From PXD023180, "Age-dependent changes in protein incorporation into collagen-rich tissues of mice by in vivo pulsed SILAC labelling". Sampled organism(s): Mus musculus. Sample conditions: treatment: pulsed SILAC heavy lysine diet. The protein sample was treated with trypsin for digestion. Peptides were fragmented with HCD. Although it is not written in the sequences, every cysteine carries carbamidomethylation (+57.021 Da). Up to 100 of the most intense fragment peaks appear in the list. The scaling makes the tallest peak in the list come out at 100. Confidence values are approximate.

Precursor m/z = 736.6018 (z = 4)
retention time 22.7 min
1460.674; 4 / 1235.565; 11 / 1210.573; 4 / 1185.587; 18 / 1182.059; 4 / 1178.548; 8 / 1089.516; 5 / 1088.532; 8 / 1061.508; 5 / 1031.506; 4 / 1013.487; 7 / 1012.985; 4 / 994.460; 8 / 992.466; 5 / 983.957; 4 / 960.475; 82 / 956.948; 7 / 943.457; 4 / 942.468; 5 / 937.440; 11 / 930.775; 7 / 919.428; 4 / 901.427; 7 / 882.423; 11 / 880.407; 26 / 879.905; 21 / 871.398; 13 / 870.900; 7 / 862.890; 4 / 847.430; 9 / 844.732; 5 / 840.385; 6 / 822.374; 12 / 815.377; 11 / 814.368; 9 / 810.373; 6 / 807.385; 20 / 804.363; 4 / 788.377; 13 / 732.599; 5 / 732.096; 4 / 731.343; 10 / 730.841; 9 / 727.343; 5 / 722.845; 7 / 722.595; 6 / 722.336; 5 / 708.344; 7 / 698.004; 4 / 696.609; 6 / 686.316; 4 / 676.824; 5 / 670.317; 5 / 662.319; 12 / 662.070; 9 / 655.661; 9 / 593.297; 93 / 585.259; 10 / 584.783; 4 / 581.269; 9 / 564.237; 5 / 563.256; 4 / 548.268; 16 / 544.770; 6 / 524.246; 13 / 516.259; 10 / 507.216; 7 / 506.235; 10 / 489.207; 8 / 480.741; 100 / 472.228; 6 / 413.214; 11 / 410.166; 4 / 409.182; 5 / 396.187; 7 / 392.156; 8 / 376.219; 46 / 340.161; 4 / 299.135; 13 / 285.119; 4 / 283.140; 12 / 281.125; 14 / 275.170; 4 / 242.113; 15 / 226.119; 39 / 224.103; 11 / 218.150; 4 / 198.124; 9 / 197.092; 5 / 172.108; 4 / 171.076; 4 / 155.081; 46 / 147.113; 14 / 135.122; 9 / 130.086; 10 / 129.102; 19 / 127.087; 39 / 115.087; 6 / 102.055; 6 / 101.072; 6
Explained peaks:
m/z 480.741: y10++
m/z 593.297: y13++
m/z 960.475: y10+
m/z 155.081: b2+
m/z 376.219: y4+
m/z 127.087: a2+
m/z 226.119: int PQ
m/z 880.407: b20++ isotope
m/z 879.905: b20++
m/z 807.385: y27+++
m/z 129.102: y1-H2O+
m/z 1185.587: y13+
m/z 548.268: y6+
m/z 242.113: b3+
m/z 281.125: b4-H2O+
m/z 147.113: y1+
m/z 524.246: b6+
m/z 299.135: b4+
m/z 788.377: y26+++
m/z 871.398: b20-NH3++
m/z 822.374: b10+
m/z 283.140: int GPQ
m/z 882.423: y29+++
m/z 413.214: int P(+15.99)GNK
m/z 815.377: b19++
m/z 224.103: b3-H2O+
m/z 585.259: int P(+15.99)GNKGD
m/z 130.086: y1-NH3+
m/z 516.259: y11++
m/z 506.235: b6-H2O+
m/z 581.269: b7+
m/z 847.430: y9+
m/z 198.124: int PQ-CO
m/z 1088.532: y12+
m/z 870.900: b20-H2O++
m/z 396.187: b5+
m/z 507.216: b6-NH3+
m/z 956.948: b22++
m/z 901.427: y30+++
m/z 1013.487: y22++ isotope
m/z 102.055: immonium E
m/z 101.072: immonium Q
m/z 472.228: y10-NH3++
m/z 544.770: y12++
m/z 992.466: b23++
m/z 564.237: b7-NH3+
m/z 1061.508: y23++
m/z 942.468: y10-H2O+
m/z 171.076: int P(+15.99)G
m/z 1210.573: y27++
m/z 218.150: y2+
m/z 1182.059: y26++
m/z 1012.985: y22++
m/z 285.119: int P(+15.99)GN
m/z 340.161: int GPQG
m/z 275.170: y3+
m/z 1031.506: y11+
m/z 563.256: b7-H2O+
m/z 584.783: y13-NH3++
m/z 919.428: b11+
m/z 804.363: b10-H2O+
m/z 983.957: b23-NH3++
m/z 732.096: parent-H2O++++
Sequence: GPSGPQGPSGPP(+15.99)GPKGNSGEPGAP(+15.99)GNKGDTGAK
Certainty: moderate
Competing matches: none found
Measured neutral mass: 2942.378 Da